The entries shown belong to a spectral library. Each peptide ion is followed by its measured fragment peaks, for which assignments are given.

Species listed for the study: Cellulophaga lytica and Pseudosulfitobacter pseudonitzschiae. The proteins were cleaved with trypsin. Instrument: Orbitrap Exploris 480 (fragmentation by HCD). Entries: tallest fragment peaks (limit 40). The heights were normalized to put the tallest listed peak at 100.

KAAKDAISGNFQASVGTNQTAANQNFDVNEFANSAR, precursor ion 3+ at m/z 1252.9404
  175.119 / 28 <y1>
  246.156 / 16 <y2>
  333.189 / 30 <y3>
  447.232 / 52 <y4>
  518.269 / 63 <y5>
  585.337 / 16 <b6>
  665.338 / 61 <y6>
  686.355 / 16 <b14-H2O 2+>
  698.421 / 56 <b7>
  785.454 / 22 <b8>
  794.381 / 38 <y7>
  880.953 / 15 <b18 2+>
  908.424 / 100 <y8>
  944.981 / 32 <b19 2+>
  956.518 / 20 <b10>
  986.501 / 16 <b20-H2O 2+>
  995.506 / 26 <b20 2+>
  1007.492 / 52 <y9>
  1022.023 / 15 <b21-H2O 2+>
  1022.515 / 21 <b21-NH3 2+>
  1031.024 / 36 <b21 2+>
  1066.547 / 31 <b22 2+>
  1103.581 / 25 <b11>
  1122.518 / 74 <y10>
  1123.543 / 51
  1187.591 / 24 <b24 2+>
  1231.637 / 31 <b12>
  1241.260 / 19
  1244.611 / 18 <b25 2+>
  1246.946 / 19 <p-H2O 3+>
  1247.265 / 98 <p-NH3 3+>
  1269.588 / 51 <y11>
  1302.683 / 35 <b13>
  1383.632 / 60 <y12>
  1389.708 / 16 <b14>
  1488.781 / 37 <b15>
  1511.689 / 26 <y13>
  1625.735 / 34 <y14>
  1696.781 / 28 <y15>
  1767.825 / 17
How sure: 0.99